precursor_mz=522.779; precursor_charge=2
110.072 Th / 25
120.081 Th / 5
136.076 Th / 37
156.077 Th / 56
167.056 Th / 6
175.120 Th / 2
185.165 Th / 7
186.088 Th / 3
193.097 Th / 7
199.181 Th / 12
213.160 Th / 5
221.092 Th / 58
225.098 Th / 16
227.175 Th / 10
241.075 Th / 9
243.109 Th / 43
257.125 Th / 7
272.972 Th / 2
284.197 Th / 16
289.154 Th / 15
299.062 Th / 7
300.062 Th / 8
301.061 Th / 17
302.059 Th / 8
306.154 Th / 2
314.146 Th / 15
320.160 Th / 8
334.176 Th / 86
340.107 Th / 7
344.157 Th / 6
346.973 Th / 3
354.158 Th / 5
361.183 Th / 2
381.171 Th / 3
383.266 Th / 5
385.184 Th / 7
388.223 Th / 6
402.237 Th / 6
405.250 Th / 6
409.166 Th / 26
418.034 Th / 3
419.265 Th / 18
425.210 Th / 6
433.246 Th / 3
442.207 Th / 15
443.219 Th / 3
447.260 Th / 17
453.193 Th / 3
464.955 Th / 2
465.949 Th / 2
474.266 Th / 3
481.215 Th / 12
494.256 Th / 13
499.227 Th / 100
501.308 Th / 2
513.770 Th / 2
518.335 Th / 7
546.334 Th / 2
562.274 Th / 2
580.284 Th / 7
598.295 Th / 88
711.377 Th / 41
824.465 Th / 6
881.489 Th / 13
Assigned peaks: 156.077 [y1 +H], 243.109 [y2 +S], 314.146 [y3 +A], 385.184 [y4 +A], 442.207 [y5 +G], 499.227 [y6 +G], 598.295 [y7 +V], 711.377 [y8 +L], 824.465 [y9 +L], 881.489 [y10 +G], 221.092 [b2 +YG], 334.176 [b3 +L], 447.260 [b4 +L], 546.334 [b5 +V], 225.098 [y2-18], 481.215 [y6-18], 580.284 [y7-18], 193.097 [a2], 419.265 [a4], 518.335 [a5], 513.770 [prec-18(2+)], 185.165 [internal LV-28], 186.088 [internal GGA], 199.181 [internal LL-28], 213.160 [internal LV], 227.175 [internal LL], 257.125 [internal GGAA], 284.197 [internal GLL], 383.266 [internal GLLV], 110.072 [immonium H], 136.076 [immonium Y]
Sequence: YGLLVGGAASH
Confidence: 0.99
Calculated mass: 1043.5400 Da
Bonds covered: 10 of 10
Source protein: Nicotinate-nucleotide pyrophosphorylase [carboxylating] (QPRT, Q15274)
Protein positions: 150-160
Protein's organism: Homo sapiens
Neutral mass: 1043.543 Da
Stretches of unproven order: none

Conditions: The material is from Homo sapiens. Fragmentation technique: HCD.